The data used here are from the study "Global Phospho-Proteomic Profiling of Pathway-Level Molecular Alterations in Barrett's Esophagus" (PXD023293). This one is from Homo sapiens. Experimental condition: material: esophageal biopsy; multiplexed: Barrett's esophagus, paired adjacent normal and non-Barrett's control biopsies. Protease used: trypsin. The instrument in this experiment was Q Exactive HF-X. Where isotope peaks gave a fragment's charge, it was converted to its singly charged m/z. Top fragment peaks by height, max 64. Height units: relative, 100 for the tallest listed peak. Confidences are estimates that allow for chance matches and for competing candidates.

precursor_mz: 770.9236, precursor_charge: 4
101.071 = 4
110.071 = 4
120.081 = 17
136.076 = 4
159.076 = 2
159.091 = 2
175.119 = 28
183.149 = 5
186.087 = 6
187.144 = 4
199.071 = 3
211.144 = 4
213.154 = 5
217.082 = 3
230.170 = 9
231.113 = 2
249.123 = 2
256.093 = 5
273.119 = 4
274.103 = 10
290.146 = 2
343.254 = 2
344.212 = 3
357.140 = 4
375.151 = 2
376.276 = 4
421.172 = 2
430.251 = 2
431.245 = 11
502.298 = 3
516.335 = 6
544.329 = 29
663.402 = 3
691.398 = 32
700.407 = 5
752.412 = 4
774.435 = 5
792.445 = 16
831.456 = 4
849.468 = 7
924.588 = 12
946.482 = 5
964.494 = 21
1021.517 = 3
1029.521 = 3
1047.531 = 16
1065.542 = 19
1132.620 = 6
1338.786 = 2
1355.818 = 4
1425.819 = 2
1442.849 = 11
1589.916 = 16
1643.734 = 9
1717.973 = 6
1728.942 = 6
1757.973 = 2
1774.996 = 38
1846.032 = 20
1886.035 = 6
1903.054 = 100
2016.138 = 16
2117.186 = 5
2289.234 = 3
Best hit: (tmt)-NSLFTGDTLGAGQFSFQRPLLVLVDR
ID confidence: high, 99%
Also possible: n/a
PTMs: a TMT 6/10/11-plex tag on the N-terminus; Formula: C137[13C]4H223N36[15N]O40; Calculated mass: 3079.6658 Da; Precursor mass error: -0.2 ppm; Bonds covered: 19 of 25; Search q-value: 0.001; From protein: Sec1 family domain-containing protein 1 (SCFD1, Q8WVM8); Species: Homo sapiens; Neutral mass: 3079.665 Da; Residues the ladder does not order: F16-R18, P19-V22, L23-V24
Assigned peaks:
ion	m/z
imm(Q)	101.07
imm(F)	120.08
int. TG	159.08
y1	175.12
int. PL-CO	183.15
int. GQ	186.09
int. DT-H2O	199.07
int. PL	211.14
int. DT	217.08
intact tag	230.17
int. FT-H2O	231.11
int. FT	249.12
int. TGD-H2O	256.09
y2-NH3	273.12
int. TGD	274.10
y2	290.15
b1	344.21
int. TGDT	375.15
int. FTGD	421.17
b2	431.25
y4	502.30
a3	516.34
b3	544.33
a4	663.40
b4	691.40
b5-H2O	774.44
b5	792.45
b6-H2O	831.46
b6	849.47
y8	924.59
b7-H2O	946.48
b7	964.49
b8-H2O	1047.53
b8	1065.54
y11-NH3	1338.79
y11	1355.82
y12-NH3	1425.82
y12	1442.85
y13	1589.92
y14	1717.97
y15-NH3	1757.97
y15	1775.00
y16	1846.03
y17-NH3	1886.04
y17	1903.05
y18	2016.14
y19	2117.19
y21	2289.23